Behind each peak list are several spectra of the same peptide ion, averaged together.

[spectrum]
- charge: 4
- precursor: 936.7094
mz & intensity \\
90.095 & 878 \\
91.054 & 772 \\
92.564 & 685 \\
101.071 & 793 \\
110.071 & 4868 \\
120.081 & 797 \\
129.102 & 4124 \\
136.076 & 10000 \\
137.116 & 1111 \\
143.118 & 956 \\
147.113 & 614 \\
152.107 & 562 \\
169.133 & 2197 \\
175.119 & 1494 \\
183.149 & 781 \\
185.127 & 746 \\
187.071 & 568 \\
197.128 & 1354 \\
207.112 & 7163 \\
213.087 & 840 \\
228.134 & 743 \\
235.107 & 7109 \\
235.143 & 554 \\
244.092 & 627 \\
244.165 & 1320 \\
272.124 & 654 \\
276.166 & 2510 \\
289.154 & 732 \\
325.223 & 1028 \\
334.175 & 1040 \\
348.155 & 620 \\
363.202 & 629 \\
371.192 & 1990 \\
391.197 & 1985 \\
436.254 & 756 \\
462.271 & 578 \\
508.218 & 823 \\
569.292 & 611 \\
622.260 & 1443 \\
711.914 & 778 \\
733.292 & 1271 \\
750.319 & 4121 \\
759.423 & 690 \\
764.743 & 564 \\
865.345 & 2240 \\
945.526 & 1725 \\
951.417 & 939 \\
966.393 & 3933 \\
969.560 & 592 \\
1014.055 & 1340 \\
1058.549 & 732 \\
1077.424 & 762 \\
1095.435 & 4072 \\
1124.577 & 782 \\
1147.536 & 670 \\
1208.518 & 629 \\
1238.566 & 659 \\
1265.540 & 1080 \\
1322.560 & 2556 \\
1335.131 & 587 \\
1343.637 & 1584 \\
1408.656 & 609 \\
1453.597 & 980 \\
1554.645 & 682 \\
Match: AYVGVDPVKEPIPVRPTAHYTMGGIETDQNCETR
Probability correct: 99%
Competing matches: none found
Chemical formula: C162H255N45O53S2
Monoisotopic mass: 3742.8083 Da
Bonds covered: 20 of 33
Residues the ladder does not order: A1-Y2, V5-E10, P11-I12, P13-A18, C31-E32
Peaks accounted for: Y immonium 136.076; a2 207.112; b2 235.107; H immonium 110.071; y6 750.319; y9 1095.435; y8 966.393; y12 1322.560; y2 276.166; y7 865.345; internal PV-CO 169.133; internal VGVD 371.192; b4 391.197; b18^2 945.526; y24^2 1343.637; y1 175.119; y5 622.260; internal PV 197.128; b19^2 1014.055; y6-NH3 733.292; y11 1265.540; b3 334.175; internal PVK 325.223; y13 1453.597; internal DP 213.087; y4 508.218; Q immonium 101.071; y9-H2O 1077.424; internal GGI 228.134; b10 1058.549; y14 1554.645; y22^2 1238.566; internal GVD 272.124; a4 363.202; y10 1208.518; internal DQ 244.092; y24-NH3^2 1335.131

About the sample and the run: Sample: Escherichia coli. Fragmented by HCD.